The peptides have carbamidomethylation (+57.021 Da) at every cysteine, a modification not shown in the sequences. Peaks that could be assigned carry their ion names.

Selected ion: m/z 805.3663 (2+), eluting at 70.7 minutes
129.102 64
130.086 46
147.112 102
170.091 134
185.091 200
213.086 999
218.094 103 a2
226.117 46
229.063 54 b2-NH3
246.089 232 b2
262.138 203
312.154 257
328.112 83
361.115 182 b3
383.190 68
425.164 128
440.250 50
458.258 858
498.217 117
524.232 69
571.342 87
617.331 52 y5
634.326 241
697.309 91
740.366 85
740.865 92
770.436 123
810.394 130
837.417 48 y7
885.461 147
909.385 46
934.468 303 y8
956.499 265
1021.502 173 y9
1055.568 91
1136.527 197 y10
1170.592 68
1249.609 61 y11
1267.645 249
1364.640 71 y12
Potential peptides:
#1 NMDIDSPGYTNLNR 0.99
Mods: none; Molecular formula: C66H104N20O25S; Mass error: -1.3 ppm; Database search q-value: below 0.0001
Probable second peptide in the scan: GAPDPDVADAQIPVDK/2 at m/z 804.40, with y1 147.112, b3 226.117, y2 262.138, y4 458.258, y5 571.342, y7 770.436, y8 885.461, b10 909.385, y9 956.499, y10 1055.568, y11 1170.592, y12 1267.645

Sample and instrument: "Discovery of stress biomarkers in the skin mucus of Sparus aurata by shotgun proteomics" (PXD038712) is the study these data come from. Sample species: Sparus aurata. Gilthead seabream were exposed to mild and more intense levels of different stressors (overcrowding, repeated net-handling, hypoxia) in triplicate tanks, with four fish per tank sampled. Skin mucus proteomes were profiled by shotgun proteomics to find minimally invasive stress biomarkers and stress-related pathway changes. The sample: material: skin mucus; treatment: repeated net-handling. Proteolysis: trypsin. The instrument in this experiment was Q Exactive.